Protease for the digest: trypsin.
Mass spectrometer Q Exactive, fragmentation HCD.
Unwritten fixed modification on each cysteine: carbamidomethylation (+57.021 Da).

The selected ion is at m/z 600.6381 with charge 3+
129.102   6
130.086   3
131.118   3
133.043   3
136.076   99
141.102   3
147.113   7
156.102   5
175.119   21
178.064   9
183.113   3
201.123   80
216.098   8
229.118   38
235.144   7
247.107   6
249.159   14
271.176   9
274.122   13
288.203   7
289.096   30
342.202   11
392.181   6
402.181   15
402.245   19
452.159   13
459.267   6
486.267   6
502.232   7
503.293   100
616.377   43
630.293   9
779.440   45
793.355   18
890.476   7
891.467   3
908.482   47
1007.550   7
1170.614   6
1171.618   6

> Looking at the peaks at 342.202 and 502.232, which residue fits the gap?
That is a gap of 160.030, so it matches cysteine (C) with carbamidomethylation (residue mass 160.031).

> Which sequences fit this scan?
DILCQYVEYITNLR
Estimated confidence: confident, 99%
Alternative assignments: nothing close

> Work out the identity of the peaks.
175.119 [y1+]; 288.203 [y2+]; 402.245 [y3+]; 503.293 [y4+]; 616.377 [y5+]; 779.440 [y6+]; 908.482 [y7+]; 1007.550 [y8+]; 1170.614 [y9+]; 229.118 [b2+]; 342.202 [b3+]; 502.232 [b4+]; 630.293 [b5+]; 793.355 [b6+]; 271.176 [y2-NH3+]; 486.267 [y4-NH3+]; 890.476 [y7-H2O+]; 201.123 [a2+]; 216.098 [int(TN)]; 274.122 [int(LC)]; 289.096 [int(CQ)]; 392.181 [int(YVE)]; 402.181 [int(LCQ)]; 452.159 [int(CQY)]; 133.043 [Imm-C(cam)]; 136.076 [Imm-Y]; 1171.618 [y9+ isotope]

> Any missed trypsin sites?
No, none.

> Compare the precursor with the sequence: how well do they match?
Calculation gives m/z 600.6381, hence an error of +0.1 ppm.

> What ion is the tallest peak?
What appears at m/z 503.293 is y4+, namely the last 4 residues (TNLR), charge 1+.